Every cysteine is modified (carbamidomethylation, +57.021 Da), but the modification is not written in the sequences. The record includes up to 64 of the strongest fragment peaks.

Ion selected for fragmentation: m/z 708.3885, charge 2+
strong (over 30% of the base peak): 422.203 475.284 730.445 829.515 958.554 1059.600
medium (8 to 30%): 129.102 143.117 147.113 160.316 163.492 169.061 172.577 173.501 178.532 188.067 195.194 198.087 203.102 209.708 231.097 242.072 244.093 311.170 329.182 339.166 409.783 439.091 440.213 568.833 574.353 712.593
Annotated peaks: 147.113 (y1 +K); 475.284 (y4 +NLT); 574.353 (y5 +V); 730.445 (y7 +GV); 829.515 (y8 +V); 958.554 (y9 +E); 1059.600 (y10 +T); 244.093 (b3 +EGG); 129.102 (y1-H2O); 169.061 (b2-H2O); 339.166 (b4-H2O); 440.213 (b5-H2O); 203.102 (TE-CO internal); 231.097 (TE internal); 311.170 (NLT-H2O internal); 329.182 (NLT internal)
Peptide: EGGLTEVGVVNLTK
Reliability: secure, 99%
Molecular formula: C61H106N16O22
Calculated mass: 1414.7668 Da
Explained intensity: 68%
Bonds covered: 8 of 13
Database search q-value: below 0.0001
From protein: histidine kinase (Fjoh_0543, A5FMJ0)
Protein positions: 260-273
Order not shown by the fragments: E1-G3, G8-V9, N11-T13

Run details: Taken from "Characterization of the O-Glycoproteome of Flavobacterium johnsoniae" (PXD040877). The biological material was derived from Flavobacterium johnsoniae UW101. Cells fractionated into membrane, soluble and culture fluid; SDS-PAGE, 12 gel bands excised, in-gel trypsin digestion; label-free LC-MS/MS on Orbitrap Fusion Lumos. Sample details: strain: UW101; extract: SDS-PAGE gel bands, trypsin digest. enzyme=trypsin. The mass spectrometer was Orbitrap Fusion Lumos.